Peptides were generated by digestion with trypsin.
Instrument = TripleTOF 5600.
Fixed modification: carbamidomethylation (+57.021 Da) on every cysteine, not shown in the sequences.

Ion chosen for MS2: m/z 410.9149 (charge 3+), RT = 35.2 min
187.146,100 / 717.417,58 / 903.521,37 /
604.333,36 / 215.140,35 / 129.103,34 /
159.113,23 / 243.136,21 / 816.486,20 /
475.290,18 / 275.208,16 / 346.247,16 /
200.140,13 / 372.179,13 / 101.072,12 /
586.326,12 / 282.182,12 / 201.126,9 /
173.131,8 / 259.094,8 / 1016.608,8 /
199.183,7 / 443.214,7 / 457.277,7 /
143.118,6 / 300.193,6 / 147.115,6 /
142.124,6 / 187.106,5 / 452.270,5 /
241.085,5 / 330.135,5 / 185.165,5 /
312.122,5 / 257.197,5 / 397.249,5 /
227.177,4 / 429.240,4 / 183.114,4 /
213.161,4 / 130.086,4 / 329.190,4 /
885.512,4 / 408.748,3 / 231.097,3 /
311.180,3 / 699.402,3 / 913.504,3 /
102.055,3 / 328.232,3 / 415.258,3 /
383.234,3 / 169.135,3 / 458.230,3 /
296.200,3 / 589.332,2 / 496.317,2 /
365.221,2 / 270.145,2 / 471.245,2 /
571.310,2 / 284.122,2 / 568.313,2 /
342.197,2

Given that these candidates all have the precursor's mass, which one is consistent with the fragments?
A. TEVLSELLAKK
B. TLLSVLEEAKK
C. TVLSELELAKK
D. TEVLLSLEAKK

Option B. Counting the matched b and y ions gives 4 for A, 13 for B, 4 for C and 5 for D.

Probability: 99%
Annotated peaks:
mz,ion
102.055,immonium E
129.103,y1-H2O
130.086,y1-NH3
147.115,y1
173.131,internal-LS-CO
183.114,internal-LS-H2O
185.165,internal-VL-CO
187.146,a2
199.183,internal-LL-CO
200.140,internal-AK
201.126,internal-LS
213.161,internal-VL
215.140,b2
227.177,internal-LL
231.097,internal-EE-CO
241.085,internal-EE-H2O
243.136,internal-LE
257.197,y2-H2O
259.094,internal-EE
275.208,y2
282.182,internal-LSV-H2O
300.193,internal-LSV
346.247,y3
372.179,internal-LEE
397.249,b4-H2O
408.748,y7^2
415.258,b4
429.240,internal-SVLE
443.214,internal-LEEA
452.270,y8^2
457.277,y4-H2O
458.230,internal-EEAK
471.245,internal-VLEE
475.290,y4
496.317,b5-H2O
586.326,y5-H2O
604.333,y5
699.402,y6-H2O
717.417,y6
816.486,y7
885.512,y8-H2O
903.521,y8
1016.608,y9